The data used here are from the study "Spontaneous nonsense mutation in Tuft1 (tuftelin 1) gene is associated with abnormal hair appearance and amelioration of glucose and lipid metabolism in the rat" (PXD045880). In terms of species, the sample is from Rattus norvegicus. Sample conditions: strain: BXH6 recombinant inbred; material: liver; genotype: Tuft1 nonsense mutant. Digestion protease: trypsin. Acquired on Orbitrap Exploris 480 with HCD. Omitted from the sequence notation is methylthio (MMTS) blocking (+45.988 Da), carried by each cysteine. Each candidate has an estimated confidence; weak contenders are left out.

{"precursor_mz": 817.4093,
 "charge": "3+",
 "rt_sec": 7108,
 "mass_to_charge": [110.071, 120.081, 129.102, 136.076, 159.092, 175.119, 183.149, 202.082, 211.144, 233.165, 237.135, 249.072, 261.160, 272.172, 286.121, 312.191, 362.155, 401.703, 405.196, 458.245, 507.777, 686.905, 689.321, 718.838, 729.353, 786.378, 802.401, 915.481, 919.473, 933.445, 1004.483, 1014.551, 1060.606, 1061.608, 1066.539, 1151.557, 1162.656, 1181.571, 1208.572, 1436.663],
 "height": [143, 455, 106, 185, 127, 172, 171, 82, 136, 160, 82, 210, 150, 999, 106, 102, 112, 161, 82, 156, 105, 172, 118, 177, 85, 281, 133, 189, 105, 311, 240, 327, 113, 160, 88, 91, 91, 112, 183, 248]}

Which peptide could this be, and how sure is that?
- EHWVHILVPMGFAFGYYLDR: 99%

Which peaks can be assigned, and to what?
110.071 Imm-H
120.081 Imm-F
136.076 Imm-Y
159.092 Imm-W
175.119 y1
237.135 int. VH
286.121 int. PMG
401.703 b6(2+)
458.245 b7(2+)
507.777 b8(2+)
689.321 b5
718.838 y12(2+)
729.353 y5
786.378 y6
802.401 b6
915.481 b7
933.445 y7
1004.483 y8
1014.551 b8
1151.557 y9
1208.572 y10
1436.663 y12

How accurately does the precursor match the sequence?
Theoretical m/z = 817.4087, thus error = +0.8 ppm.

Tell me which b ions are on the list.
b5, b6, b7 and b8.

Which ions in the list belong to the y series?
y1, y5, y6, y7, y8, y9, y10 and y12.